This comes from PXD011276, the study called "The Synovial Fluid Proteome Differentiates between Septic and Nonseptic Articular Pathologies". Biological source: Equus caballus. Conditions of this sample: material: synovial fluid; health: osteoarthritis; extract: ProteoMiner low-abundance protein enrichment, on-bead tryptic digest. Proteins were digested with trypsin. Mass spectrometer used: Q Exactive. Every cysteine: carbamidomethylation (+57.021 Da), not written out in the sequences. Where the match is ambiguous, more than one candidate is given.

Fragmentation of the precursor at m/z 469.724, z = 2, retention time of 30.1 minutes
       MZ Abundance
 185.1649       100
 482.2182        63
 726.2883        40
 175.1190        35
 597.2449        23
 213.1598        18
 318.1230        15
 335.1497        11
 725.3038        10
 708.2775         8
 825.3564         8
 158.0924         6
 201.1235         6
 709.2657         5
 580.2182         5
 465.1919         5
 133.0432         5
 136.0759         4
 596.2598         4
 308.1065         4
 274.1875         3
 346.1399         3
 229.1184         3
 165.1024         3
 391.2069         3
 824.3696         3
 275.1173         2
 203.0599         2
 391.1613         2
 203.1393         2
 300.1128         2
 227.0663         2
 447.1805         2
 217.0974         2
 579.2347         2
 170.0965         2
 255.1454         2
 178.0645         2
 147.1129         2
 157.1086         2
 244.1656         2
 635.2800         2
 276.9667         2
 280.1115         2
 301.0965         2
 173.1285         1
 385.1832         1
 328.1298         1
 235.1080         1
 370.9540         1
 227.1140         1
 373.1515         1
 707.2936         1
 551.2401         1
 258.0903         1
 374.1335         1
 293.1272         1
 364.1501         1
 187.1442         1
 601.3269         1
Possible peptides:
#1 LVEN(deam)FCR (0.99)
Mods: deamidation on N4 | Chemical formula: C40H63N11O13S | Share of listed intensity explained: 81% | Bond coverage: 6 of 6 | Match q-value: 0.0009 | Species: Equus caballus
Fragment annotation:
* 175.12 = y1
* 335.15 = y2
* 482.22 = y3
* 597.24 = y4
* 726.29 = y5
* 825.36 = y6
* 213.16 = b2
* 157.11 = y1-H2O
* 158.09 = y1-NH3
* 318.12 = y2-NH3
* 465.19 = y3-NH3
* 579.23 = y4-H2O
* 580.22 = y4-NH3
* 708.28 = y5-H2O
* 709.27 = y5-NH3
* 185.16 = a2
* 201.12 = int VE-CO
* 229.12 = int VE
* 280.11 = int FC-CO
* 308.11 = int FC
* 133.04 = C(cam) immonium